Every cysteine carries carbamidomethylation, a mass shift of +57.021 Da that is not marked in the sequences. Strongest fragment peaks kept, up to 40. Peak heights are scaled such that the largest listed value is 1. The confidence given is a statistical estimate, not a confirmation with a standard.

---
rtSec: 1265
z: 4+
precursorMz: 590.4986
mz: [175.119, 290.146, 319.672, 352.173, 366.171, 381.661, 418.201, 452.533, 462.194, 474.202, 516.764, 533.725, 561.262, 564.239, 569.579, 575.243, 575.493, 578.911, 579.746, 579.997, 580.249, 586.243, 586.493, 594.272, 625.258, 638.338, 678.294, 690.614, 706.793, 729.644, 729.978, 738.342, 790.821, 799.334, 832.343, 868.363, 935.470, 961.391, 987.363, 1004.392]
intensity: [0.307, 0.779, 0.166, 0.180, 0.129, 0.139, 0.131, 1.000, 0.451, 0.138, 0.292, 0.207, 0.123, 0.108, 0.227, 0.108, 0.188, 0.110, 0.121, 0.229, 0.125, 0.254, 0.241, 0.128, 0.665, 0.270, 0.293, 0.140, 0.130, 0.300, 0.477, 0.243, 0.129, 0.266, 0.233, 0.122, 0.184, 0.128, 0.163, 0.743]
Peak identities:
175.119  y1
290.146  y2
462.194  y4
625.258  y5
381.661  y6++
474.202  y8++
678.294  y11++
452.533  y11+++
729.644  y19+++
832.343  b7
1004.392  b9
706.793  b12++
799.334  b14++
578.911  b15+++
690.614  b18+++
987.363  b9-NH3
790.821  b14-NH3++
586.243  prec-NH3++++
586.493  prec-NH3++++ isotope
729.978  y19+++ isotope
Putative peptide: (carb)-EGSRPMMGDHRDGQHYGDDR (confidence 0.90)
Calculated monoisotopic mass: 2357.9614 Da; Error: +1.6 ppm; Share of listed intensity explained: 67%; Taxon: Homo sapiens

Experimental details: The sample under study is from Homo sapiens. The protease here was trypsin. The fragmentation method was HCD.